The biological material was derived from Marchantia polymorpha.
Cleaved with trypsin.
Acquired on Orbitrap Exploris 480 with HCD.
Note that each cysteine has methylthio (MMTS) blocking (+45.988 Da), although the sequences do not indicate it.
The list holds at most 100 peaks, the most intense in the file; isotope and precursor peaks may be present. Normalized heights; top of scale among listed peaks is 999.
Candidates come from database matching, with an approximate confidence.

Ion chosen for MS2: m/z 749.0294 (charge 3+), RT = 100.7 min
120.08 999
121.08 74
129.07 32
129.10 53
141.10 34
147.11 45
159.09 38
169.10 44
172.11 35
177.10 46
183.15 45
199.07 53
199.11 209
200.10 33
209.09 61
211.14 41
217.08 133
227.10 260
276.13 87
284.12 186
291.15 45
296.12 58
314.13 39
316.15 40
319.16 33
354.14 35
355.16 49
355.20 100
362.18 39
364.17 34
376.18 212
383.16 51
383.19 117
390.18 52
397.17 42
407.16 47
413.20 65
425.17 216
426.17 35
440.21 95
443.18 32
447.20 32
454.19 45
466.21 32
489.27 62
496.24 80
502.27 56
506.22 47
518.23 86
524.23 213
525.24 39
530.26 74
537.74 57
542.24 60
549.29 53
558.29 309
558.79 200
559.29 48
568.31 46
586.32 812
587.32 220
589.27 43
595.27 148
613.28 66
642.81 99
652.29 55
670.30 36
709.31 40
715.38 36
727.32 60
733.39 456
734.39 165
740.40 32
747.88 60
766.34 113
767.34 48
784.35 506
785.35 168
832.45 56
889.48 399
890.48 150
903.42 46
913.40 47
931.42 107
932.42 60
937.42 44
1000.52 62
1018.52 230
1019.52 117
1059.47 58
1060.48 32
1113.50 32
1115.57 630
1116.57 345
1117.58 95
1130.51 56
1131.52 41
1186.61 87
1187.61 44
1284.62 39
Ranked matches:
- EPSEVAGGGFQAPEGVFPLGGDK	99%
Elemental formula: C100H149N25O34
Calculated mass: 2244.0699 Da
Error: -1.6 ppm
Bond coverage: 20 of 22
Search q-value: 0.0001
Observed mass: 2244.066 Da
Residues the ladder does not order: E1-P2, G21-D22
Labelled peaks:
  120.08 imm. F
  121.08 imm. F M+1
  129.07 int. AG
  129.10 y1-H2O
  141.10 int. AP-CO
  147.11 y1
  169.10 int. AP
  172.11 int. QA-CO
  183.15 int. PL-CO
  199.07 int. SE-H2O
  199.11 a2
  200.10 int. QA
  209.09 b2-H2O
  211.14 int. PL
  217.08 int. SE
  227.10 b2
  276.13 int. FQ
  284.12 int. PEG
  296.12 b3-H2O
  314.13 b3
  316.15 int. SEV
  319.16 y3
  355.16 int. APEG
  376.18 y4
  383.19 int. PEGV
  390.18 int. GGFQ
  413.20 int. PSEV
  425.17 b4-H2O
  426.17 b4-H2O M+1
  440.21 int. PLGGD
  443.18 b4
  489.27 y5
  524.23 b5-H2O
  525.24 b5-H2O M+1
  530.26 int. PEGVF
  542.24 b5
  549.29 y11-H2O 2+
  558.29 y11 2+
  558.79 y11 2+ M+1
  559.29 y11 2+ M+2
  568.31 y6-H2O
  586.32 y6
  587.32 y6 M+1
  595.27 b6-H2O
  613.28 b6
  652.29 b7-H2O
  670.30 b7
  709.31 b8-H2O
  715.38 y7-H2O
  727.32 b8
  733.39 y7
  734.39 y7 M+1
  766.34 b9-H2O
  767.34 b9-H2O M+1
  784.35 b9
  785.35 b9 M+1
  832.45 y8
  889.48 y9
  890.48 y9 M+1
  903.42 a10
  913.40 b10-H2O
  931.42 b10
  932.42 b10 M+1
  1000.52 y10-H2O
  1018.52 y10
  1019.52 y10 M+1
  1059.47 b11
  1060.48 b11 M+1
  1115.57 y11
  1116.57 y11 M+1
  1117.58 y11 M+2
  1130.51 b12
  1186.61 y12
  1187.61 y12 M+1